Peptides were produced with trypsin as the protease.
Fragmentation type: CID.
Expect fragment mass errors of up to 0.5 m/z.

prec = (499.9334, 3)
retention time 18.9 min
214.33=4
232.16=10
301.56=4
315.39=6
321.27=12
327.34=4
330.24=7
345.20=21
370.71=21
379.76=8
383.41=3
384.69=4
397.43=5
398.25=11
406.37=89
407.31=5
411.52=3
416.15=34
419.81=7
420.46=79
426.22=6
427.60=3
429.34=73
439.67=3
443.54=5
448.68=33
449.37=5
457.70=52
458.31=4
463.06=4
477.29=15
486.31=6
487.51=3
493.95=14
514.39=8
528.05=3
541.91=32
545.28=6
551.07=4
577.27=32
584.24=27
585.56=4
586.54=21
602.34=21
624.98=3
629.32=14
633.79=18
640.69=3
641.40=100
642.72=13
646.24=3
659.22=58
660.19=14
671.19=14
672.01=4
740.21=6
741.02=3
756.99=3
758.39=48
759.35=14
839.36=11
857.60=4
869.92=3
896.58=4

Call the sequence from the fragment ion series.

A precursor at m/z 499.9334 with charge 3+ means a neutral mass of 1496.778 Da.

The y ladder begins at 19.018 (water plus a proton) and is read from the C-terminus:
y2 232.16: +213.14 = perhaps G + R, or N + V (order unknown)
y3 345.20: +113.04 = L/I
y4 416.15: +70.95 = A
y5 545.28: +129.13 = E
y6 602.34: +57.06 = G
y7 659.22: +56.88 = G
y8 758.39: +99.17 = V
Remaining mass between the last y ion and MH+: 739.40 = residues left unassigned

For the b series, read from the N-terminus and start from a proton (1.007):
b 514.39: +513.38 = perhaps F + H, or H + M(+15.99), or Q + R, after taking off the terminal +229.16 (order unknown)
b 629.32: +114.93 = D
b 839.36: +210.04 = perhaps L/I + P (order unknown)
b 896.58: +57.22 = G

Between the cleavages of b 629.32 and y 758.39, by the precursor mass: 111.08 = residues left unassigned

Reading, N- to C-terminus: [513.38 Da]D[111.08 Da]VGGEAL[213.14 Da] (unresolved stretches are given as masses). Read L as L or I.

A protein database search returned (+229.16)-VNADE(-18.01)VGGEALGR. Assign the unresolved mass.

Gap 513.38 -> (+229.16)-VNA (513.311)
Gap 111.08 -> E(-18.01) (111.032)
Gap 213.14 -> GR (213.123)
Its calculated mass is 1496.779 Da, and the precursor gives 1496.778.

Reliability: 0.85
Peak identities: 232.16 is y2+ | 321.27 is y7-H2O++ | 330.24 is y7++ | 345.20 is y3+ | 370.71 is y8-H2O++ or b5++ | 379.76 is y8++ | 398.25 is y4-H2O+ | 416.15 is y4+ | 420.46 is b6++ | 448.68 is b7++ | 477.29 is b8++ | 486.31 is a3+ | 493.95 is p-H2O+++ | 514.39 is b3+ | 541.91 is b9++ | 545.28 is y5+ | 577.27 is b10++ | 602.34 is y6+ | 629.32 is b4+ | 633.79 is b11++ | 659.22 is y7+ | 660.19 is y7+ isotope | 758.39 is y8+ | 759.35 is y8+ isotope | 839.36 is b6+ | 896.58 is b7+